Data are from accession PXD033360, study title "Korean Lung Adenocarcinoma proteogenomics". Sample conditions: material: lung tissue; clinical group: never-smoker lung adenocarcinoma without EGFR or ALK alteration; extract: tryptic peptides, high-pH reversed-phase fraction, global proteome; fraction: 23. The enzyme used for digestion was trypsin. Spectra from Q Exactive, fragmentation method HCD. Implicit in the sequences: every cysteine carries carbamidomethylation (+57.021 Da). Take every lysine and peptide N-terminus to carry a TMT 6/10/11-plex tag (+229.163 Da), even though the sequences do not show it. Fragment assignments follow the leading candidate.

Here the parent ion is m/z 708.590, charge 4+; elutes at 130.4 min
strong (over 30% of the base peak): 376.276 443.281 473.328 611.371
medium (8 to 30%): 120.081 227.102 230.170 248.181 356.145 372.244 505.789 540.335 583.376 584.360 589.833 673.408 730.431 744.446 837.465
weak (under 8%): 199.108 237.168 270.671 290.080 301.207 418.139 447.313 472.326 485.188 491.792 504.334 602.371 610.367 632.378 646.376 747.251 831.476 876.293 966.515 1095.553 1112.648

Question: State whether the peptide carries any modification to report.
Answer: Yes, the following: oxidation on M10.

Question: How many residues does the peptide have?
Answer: 22 residues long.

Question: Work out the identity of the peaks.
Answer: y1 +K at 376.276, y2 +P at 473.328, y2++ at 237.168, y3 +E at 602.371, y4 +A at 673.408, y5 +A at 744.446, b1 +A at 301.207, b2 +A at 372.244, b3 +A at 443.281, b4 +P at 540.335, b5 +A at 611.371, b7 +PE at 837.465, b8 +E at 966.515, b9 +E at 1095.553, y3-H2O at 584.360, a5 at 583.376, internal PE-CO at 199.108, internal PE at 227.102, internal EC at 290.080, internal PEE at 356.145, internal CEQ at 418.139, internal PEEE at 485.188, internal PEEEM[+15.9949]D at 747.251, intact tag at 230.170

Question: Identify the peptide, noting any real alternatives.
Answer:
1. AAAPAPEEEM[+15.9949]DECEQALAAEPK | 0.99